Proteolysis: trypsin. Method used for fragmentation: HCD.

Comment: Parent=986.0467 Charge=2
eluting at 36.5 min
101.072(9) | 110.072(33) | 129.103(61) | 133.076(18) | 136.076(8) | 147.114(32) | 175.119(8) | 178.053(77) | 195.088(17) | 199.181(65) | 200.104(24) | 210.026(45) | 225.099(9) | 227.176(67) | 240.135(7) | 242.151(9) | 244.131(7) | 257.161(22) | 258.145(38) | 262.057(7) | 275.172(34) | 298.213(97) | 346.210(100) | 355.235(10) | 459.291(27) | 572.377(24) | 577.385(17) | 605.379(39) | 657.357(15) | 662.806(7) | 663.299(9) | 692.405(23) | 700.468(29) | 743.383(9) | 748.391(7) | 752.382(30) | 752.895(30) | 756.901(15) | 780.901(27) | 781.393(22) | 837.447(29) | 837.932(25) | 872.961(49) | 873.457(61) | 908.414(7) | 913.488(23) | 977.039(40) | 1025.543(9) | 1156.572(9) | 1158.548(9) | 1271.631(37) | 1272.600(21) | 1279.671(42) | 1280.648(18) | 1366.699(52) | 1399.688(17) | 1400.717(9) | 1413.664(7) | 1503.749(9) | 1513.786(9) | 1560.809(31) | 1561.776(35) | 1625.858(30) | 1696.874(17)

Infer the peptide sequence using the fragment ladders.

Charge 2+ and m/z 986.0467 put the neutral mass of the precursor at 1970.079 Da.

For the y series, read from the C-terminus and start from water plus a proton (19.018):
y1 147.114: +128.096 = K
y2 275.172: +128.058 = Q
y3 346.210: +71.038 = A
y4 459.291: +113.081 = L/I
y5 572.377: +113.086 = L/I
y6 700.468: +128.091 = K
y(n) 1279.671: +579.203 = a gap (residues unknown)
y(n) 1366.699: +87.028 = S
y(n) 1503.749: +137.050 = H
How far from the last y ion to MH+? 467.34 = a gap (residues unknown)

From the N-terminus, the b series, with one proton (1.007) as its origin:
b2 227.176: +226.169 = perhaps L/I + L/I
b3 298.213: +71.037 = A
b(n) 605.379: +307.166 = a gap (residues unknown)
b(n) 692.405: +87.026 = S
b(n) 1025.543: +333.138 = a gap that could be F + W
b(n) 1156.572: +131.029 = M
b(n) 1399.688: +243.116 = a gap that could be D + K, or G + W, or R + S
b(n) 1625.858: +226.170 = perhaps L/I + L/I
MH+ minus water minus the last b ion: 327.22 = a gap (residues unknown)

Joining the ladders at b 298.213 and y 1503.749: 170.13 = a gap (residues unknown)
Joining the ladders at b 1156.572 and y 700.468: 115.05 = D

Together the steps give (226.169 Da)A(170.13 Da)HS(333.138 Da)MDKLLAQK, with each open stretch written as its mass. I and L are not distinguished.

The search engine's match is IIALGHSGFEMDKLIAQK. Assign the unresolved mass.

226.169 Da is II, whose residues add up to 226.168.
170.13 Da is LG, whose residues add up to 170.106.
333.138 Da is GFE, whose residues add up to 333.132.
Its calculated mass is 1970.066 Da, and the precursor gives 1970.079.

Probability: 0.99
Explained peaks: immonium Q 101.072 | immonium H 110.072 | y1-H2O 129.103 | y1 147.114 | internal-GH 195.088 | a2 199.181 | internal-AQ 200.104 | internal-HS 225.099 | b2 227.176 | internal-ALG 242.151 | internal-DK 244.131 | y2-H2O 257.161 | y2-NH3 258.145 | y2 275.172 | b3 298.213 | y3 346.210 | internal-IALG 355.235 | y4 459.291 | y5 572.377 | a6 577.385 | b6 605.379 | b7 692.405 | y6 700.468 | y13-H2O++ 743.383 | b14-NH3++ 748.391 | y13++ 752.382 | b14++ 756.901 | y14++ 780.901 | y15++ 837.447 | y16++ 872.961 | y16++ iso1 873.457 | parent-H2O++ 977.039 | b10 1025.543 | b11 1156.572 | b12 1271.631 | y11 1279.671 | y12 1366.699 | b13 1399.688 | y13 1503.749 | y14 1560.809 | b15 1625.858